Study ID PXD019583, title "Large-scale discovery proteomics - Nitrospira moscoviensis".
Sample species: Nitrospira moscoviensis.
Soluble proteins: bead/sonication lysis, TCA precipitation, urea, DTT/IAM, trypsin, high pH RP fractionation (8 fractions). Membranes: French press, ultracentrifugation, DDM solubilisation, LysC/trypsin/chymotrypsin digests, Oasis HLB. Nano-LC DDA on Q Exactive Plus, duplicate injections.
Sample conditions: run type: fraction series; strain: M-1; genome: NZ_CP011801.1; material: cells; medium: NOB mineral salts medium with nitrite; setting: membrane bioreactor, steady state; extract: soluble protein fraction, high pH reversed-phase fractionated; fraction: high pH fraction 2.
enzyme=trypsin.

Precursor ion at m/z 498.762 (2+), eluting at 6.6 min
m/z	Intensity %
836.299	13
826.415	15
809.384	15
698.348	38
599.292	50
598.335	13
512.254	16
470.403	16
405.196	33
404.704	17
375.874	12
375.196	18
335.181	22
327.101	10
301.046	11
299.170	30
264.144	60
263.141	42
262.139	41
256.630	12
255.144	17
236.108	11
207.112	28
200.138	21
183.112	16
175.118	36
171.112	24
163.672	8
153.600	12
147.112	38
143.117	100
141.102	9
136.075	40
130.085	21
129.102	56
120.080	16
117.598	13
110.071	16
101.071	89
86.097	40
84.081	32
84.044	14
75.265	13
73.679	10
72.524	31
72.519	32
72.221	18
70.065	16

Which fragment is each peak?
175.118: y1
375.196: y3
512.254: y4
256.630: y4++
599.292: y5
698.348: y6
826.415: y7
171.112: b2
299.170: b3
809.384: y7-NH3
404.704: y7-H2O++
405.196: y7-NH3++
143.117: a2
84.044: immonium E-H2O
86.097: immonium L/I
101.071: immonium Q
110.071: immonium H

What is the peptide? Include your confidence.
1) GLQVSHAER (confidence 0.99)

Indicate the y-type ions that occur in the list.
y1, y3, y4, y5, y6 and y7.